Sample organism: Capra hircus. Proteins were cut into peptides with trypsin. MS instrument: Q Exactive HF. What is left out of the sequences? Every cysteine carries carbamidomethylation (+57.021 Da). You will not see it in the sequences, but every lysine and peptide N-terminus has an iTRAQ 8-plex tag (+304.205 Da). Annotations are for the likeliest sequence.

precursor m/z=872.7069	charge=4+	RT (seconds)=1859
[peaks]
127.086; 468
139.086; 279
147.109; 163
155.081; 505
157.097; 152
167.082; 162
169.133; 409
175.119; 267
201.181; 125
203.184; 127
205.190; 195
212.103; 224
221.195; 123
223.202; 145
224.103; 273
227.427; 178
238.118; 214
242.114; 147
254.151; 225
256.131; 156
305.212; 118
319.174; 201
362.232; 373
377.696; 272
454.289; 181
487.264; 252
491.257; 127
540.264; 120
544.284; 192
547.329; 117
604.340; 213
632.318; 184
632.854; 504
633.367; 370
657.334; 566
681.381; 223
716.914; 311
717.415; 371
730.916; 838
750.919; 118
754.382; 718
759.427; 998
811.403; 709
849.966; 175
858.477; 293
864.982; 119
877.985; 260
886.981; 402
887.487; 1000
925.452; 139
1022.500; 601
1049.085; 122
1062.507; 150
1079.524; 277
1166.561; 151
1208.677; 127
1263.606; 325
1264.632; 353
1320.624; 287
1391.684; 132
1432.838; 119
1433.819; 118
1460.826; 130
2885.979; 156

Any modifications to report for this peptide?
Modified: yes (oxidation on P2 and oxidation on P27).

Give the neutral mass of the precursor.
3486.798 Da, from (m/z − 1.00728) × 4.

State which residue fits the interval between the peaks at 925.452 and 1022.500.
Observed difference: 97.048. Matching residue: proline (P). Residue mass: 97.053.

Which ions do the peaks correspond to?
175.12 y1
319.17 y3
487.26 y5
544.28 y6
657.33 y7
754.38 y8
377.70 y8²⁺
811.40 y9
925.45 y10
1022.50 y11
1079.52 y12
540.26 y12²⁺
1166.56 y13
1263.61 y14
632.32 y14²⁺
1320.62 y15
1391.68 y16
362.23 b1
454.29 b3²⁺
547.33 b5²⁺
604.34 b6²⁺
632.85 b7²⁺
681.38 b8²⁺
1460.83 b9
730.92 b9²⁺
759.43 b10²⁺
858.48 b12²⁺
886.98 b13²⁺
1049.09 b17²⁺
1062.51 y12-NH3
750.92 b10-NH3²⁺
849.97 b12-NH3²⁺
877.99 b13-H2O²⁺
1432.84 a9
127.09 int(GP-CO)
155.08 int(GP)
157.10 int(VG)
212.10 int(PN)
224.10 int(GPS-H2O)
238.12 int(GPT-H2O)
242.11 int(GPS)
254.15 int(GPV)
256.13 int(GPT)
305.21 whole tag

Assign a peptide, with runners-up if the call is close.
{"GP[Oxidation]KGENGPVGPTGPVGAAGPSGPNGPP[Oxidation]GPAGSR": "90%"}

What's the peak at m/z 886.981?
The annotation at m/z 886.981 is b13²⁺, which stands for the first 13 residues (GPKGENGPVGPTG), charge 2+.

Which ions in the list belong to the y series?
y1, y3, y5, y6, y7, y8, y9, y10, y11, y12, y13, y14, y15 and y16.

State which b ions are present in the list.
b1, b3, b5, b6, b7, b8, b9, b10, b12, b13 and b17.